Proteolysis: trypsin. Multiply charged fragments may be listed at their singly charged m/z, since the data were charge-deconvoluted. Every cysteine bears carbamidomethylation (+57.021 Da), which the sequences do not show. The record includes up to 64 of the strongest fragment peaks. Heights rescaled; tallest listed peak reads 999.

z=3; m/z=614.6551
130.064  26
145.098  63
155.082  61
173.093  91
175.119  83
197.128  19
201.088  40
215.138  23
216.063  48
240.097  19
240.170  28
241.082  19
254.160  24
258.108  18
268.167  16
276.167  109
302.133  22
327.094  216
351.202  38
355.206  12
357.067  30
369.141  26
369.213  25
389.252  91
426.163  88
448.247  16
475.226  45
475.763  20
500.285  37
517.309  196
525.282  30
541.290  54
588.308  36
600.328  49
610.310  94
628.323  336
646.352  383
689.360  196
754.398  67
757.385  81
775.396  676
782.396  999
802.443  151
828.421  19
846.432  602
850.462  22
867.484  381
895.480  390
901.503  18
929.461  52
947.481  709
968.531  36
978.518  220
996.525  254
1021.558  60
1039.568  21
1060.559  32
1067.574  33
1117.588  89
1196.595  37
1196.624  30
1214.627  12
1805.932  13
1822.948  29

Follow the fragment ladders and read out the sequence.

At charge 3+, a precursor m/z of 614.6551 gives a neutral mass of 1840.943 Da.

We read the y series from the C-terminus, starting from water plus a proton (19.018):
y1 175.119: +156.101 = R
y2 276.167: +101.048 = T
y3 389.252: +113.085 = L/I
y4 517.309: +128.057 = Q
y5 646.352: +129.043 = E
y6 775.396: +129.044 = E
y7 846.432: +71.036 = A
y8 947.481: +101.049 = T
y9 1060.559: +113.078 = L/I
y10 1117.588: +57.029 = G
Gap from the last y ion to MH+: 724.36 = an unassigned stretch

b ladder from the N-terminus, baseline proton = 1.007:
b2 254.160: +253.153 = perhaps P + R (order unknown)
b3 355.206: +101.046 = T
b4 541.290: +186.084 = W
b5 628.323: +87.033 = S
b7 782.396: +154.073 = perhaps G + P (order unknown)
b8 895.480: +113.084 = L/I
b9 996.525: +101.045 = T
b10 1067.574: +71.049 = A

The complement of y 1117.588 lies 97.05 from b 628.323: P

So far the sequence reads {253.153}TWSPGLTAEEQLTR, with masses in place of the unread parts. L = Leu or Ile.

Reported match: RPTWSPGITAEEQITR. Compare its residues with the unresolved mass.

253.153: RP, 253.154 by calculation
The whole peptide comes to 1840.943 Da, against 1840.943 measured.

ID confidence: 99%
Fragment matches: 175.119 = y1+, 276.167 = y2+, 389.252 = y3+, 517.309 = y4+, 646.352 = y5+, 775.396 = y6+, 846.432 = y7+, 947.481 = y8+, 1060.559 = y9+, 1117.588 = y10+, 254.160 = b2+, 355.206 = b3+, 541.290 = b4+, 628.323 = b5+, 782.396 = b7+, 895.480 = b8+, 448.247 = b8++, 996.525 = b9+, 1067.574 = b10+, 500.285 = y4-NH3+, 757.385 = y6-H2O+, 828.421 = y7-H2O+, 929.461 = y8-H2O+, 1196.624 = y11-H2O+, 610.310 = b5-H2O+, 978.518 = b9-H2O+, 525.282 = b10-H2O++, 600.328 = a5+, 754.398 = a7+, 867.484 = a8+, 968.531 = a9+, 1039.568 = a10+, 145.098 = internal TA-CO, 155.082 = internal PG, 173.093 = internal TA, 197.128 = internal IT-H2O, 201.088 = internal AE, 215.138 = internal IT, 240.097 = internal EQ-H2O, 258.108 = internal EQ, 268.167 = internal PGI, 302.133 = internal TAE, 369.213 = internal PGIT